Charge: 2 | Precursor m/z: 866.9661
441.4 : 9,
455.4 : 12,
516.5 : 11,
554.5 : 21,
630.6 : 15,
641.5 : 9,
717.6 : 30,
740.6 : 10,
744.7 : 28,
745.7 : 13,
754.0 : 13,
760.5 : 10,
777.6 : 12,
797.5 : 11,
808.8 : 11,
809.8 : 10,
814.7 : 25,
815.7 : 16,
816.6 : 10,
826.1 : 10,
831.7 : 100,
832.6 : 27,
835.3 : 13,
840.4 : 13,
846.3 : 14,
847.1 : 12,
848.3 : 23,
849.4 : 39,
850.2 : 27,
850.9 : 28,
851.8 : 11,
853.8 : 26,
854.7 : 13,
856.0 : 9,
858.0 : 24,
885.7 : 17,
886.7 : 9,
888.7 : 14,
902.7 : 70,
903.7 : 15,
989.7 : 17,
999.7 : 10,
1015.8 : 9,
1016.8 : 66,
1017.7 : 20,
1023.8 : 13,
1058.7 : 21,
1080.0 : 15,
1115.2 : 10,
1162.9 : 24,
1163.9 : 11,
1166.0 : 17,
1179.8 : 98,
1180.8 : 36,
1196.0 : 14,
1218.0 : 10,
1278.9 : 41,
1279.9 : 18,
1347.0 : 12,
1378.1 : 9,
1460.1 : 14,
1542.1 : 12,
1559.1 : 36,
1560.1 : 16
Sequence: ILEVVYNASNNELVR
Reliability: 99%
Also possible: -
Formula: C76H125N21O25 | Calculated monoisotopic mass: 1731.9155 Da | Precursor mass error: +1.2 ppm | Backbone bonds with an ion: 12 of 14 | Protein: 40S ribosomal protein S8 (SELMODRAFT_101634, D8QYB4) | Residues: 77-91 | Organism: Selaginella moellendorffii | Neutral mass: 1731.918 Da | Order not shown by the fragments: I1-E3
Fragment assignments:
  516.5 y4
  630.6 y5
  744.7 y6
  831.7 y7
  902.7 y8
  1016.8 y9
  1179.8 y10
  1278.9 y11
  1378.1 y12
  455.4 b4
  554.5 b5
  717.6 b6
  989.7 b9
  1218.0 b11
  1347.0 b12
  1460.1 b13
  1559.1 b14
  999.7 y9-NH3
  885.7 b8-NH3
  1542.1 b14-NH3
  745.7 y6 isotope
  832.6 y7 isotope
  886.7 b8-NH3 isotope
  903.7 y8 isotope
  1017.7 y9 isotope
  1180.8 y10 isotope
  1279.9 y11 isotope
  1560.1 b14 isotope

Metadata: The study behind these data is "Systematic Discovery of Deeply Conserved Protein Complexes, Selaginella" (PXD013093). The sample material stems from Selaginella moellendorffii. Proteolysis: trypsin. Source instrument: Orbitrap Fusion Lumos. The fragment scans are low resolution (about ±0.5 m/z).